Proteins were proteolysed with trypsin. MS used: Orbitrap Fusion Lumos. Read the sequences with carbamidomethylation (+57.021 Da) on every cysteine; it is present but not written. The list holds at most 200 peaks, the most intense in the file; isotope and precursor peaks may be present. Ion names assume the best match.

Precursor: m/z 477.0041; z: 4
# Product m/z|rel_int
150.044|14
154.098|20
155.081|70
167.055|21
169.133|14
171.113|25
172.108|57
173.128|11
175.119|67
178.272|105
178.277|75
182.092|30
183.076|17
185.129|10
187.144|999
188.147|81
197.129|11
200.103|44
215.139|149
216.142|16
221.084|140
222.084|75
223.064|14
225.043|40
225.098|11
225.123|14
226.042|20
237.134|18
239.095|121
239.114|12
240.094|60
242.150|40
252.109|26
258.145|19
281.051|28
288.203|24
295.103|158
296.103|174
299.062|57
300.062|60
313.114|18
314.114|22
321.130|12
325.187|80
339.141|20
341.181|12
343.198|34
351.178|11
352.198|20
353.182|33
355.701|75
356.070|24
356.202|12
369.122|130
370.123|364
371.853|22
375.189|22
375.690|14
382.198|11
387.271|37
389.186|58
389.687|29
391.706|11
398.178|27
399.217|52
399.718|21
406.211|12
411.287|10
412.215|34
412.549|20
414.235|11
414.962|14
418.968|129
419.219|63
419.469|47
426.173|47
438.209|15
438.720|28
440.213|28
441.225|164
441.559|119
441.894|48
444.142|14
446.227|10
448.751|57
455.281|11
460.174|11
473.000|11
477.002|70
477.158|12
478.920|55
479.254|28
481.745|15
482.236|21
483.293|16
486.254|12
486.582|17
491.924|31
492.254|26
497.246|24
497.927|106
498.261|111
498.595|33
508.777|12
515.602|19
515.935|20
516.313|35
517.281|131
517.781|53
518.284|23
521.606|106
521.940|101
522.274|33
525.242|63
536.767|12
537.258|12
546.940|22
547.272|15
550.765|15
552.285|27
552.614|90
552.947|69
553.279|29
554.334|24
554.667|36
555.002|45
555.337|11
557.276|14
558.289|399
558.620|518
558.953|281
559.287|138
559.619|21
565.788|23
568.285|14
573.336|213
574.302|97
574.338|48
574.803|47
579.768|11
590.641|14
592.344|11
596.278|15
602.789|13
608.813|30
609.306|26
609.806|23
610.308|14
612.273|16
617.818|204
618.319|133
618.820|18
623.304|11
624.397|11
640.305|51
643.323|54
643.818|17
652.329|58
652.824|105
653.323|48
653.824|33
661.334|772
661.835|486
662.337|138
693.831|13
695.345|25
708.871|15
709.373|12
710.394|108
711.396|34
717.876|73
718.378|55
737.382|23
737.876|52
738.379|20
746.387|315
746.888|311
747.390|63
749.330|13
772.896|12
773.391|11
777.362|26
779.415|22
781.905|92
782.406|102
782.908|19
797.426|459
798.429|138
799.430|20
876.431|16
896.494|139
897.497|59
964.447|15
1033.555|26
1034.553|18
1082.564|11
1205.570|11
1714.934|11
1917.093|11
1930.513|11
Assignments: y1 +R 175.119; y2 +L 288.203; y3 +V 387.271; y4 +E 516.313; y5 +G 573.336; y6 +H 710.394; y6^2 355.701; y7 +S 797.426; y7^2 399.217; y8 +V 896.494; y8^2 448.751; y9 +H 1033.555; y9^2 517.281; y10^2 +N 574.302; y11^2 +S 617.818; y11^3 412.215; y12^2 +S 661.334; y12^3 441.225; y13^2 +L 717.876; y13^3 478.920; y14^2 +G 746.387; y14^3 497.927; y15^2 +A 781.905; y15^3 521.606; b2 +TL 215.139; b3 +Q 343.198; b4 +A 414.235; b14^2 695.345; y7-H2O 779.415; y10-NH3^2 565.788; y11-H2O^2 608.813; y11-NH3^2 609.306; y12-H2O^2 652.329; y12-NH3^2 652.824; y13-H2O^2 708.871; y14-H2O^2 737.382; y14-NH3^2 737.876; y15-H2O^2 772.896; b2-H2O 197.129; b3-H2O 325.187; a2 187.144; parent^4 477.002; GL internal 171.113; QA-CO internal 172.108; QA internal 200.103; SH internal 225.098; HV internal 237.134; LQ internal 242.150; NH internal 252.109; GLS internal 258.145; SNH-H2O internal 321.130; SNH internal 339.141; NHV internal 351.178; SSNH internal 426.173; SNHV internal 438.209; a2 13C 188.147; b2 13C 216.142; y6^2 13C 356.202; y7^2 13C 399.718; y11^3 13C 412.549; y12^3 13C 441.559; y12^3 13C2 441.894; y13^3 13C 479.254; y14^3 13C 498.261; y14^3 13C2 498.595; y9^2 13C 517.781; y9^2 13C2 518.284; y15^3 13C 521.940; y15^3 13C2 522.274; y5 13C 574.338; y10^2 13C 574.803; y11-NH3^2 13C 609.806; y11-NH3^2 13C2 610.308; y11^2 13C 618.319; y11^2 13C2 618.820; y12-NH3^2 13C 653.323; y12-NH3^2 13C2 653.824; y12^2 13C 661.835; y12^2 13C2 662.337; y13-H2O^2 13C 709.373; y6 13C 711.396; y13^2 13C 718.378; y14-NH3^2 13C 738.379; y14^2 13C 746.888; y14^2 13C2 747.390; y15-H2O^2 13C 773.391; y15^2 13C 782.406; y15^2 13C2 782.908; y7 13C 798.429; y7 13C2 799.430; y8 13C 897.497; y9 13C 1034.553
Leading candidate: TLQAGLSSNHVSHGEVLR 99%
PTMs: none; Chemical formula: C80H133N27O27; Calculated mass: 1903.9864 Da; Cleavages seen: 16 of 17; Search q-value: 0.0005